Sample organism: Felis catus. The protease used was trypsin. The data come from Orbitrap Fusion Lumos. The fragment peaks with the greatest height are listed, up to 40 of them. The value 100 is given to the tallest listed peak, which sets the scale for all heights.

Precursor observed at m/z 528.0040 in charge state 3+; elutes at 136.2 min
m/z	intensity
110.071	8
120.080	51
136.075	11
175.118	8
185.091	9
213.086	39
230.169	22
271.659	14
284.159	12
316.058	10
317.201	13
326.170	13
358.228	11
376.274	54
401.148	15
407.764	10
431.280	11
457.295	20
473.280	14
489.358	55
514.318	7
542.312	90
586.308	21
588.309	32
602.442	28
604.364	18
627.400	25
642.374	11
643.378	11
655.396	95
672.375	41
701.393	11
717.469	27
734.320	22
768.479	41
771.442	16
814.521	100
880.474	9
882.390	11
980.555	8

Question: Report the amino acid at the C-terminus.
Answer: Residue: lysine (K).

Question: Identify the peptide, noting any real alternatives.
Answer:
1. [+229.1629]-SPQILPDILK[+229.1629] (prob. 0.99)

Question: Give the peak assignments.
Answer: 185.091 -> int(PD-CO), 213.086 -> int(PD), 230.169 -> tag ion, 317.201 -> b1, 326.170 -> int(LPD), 376.274 -> y1, 407.764 -> y5^2, 489.358 -> y2, 514.318 -> a3, 542.312 -> b3, 602.442 -> y3, 627.400 -> a4, 655.396 -> b4, 717.469 -> y4, 768.479 -> b5, 814.521 -> y5, 980.555 -> b7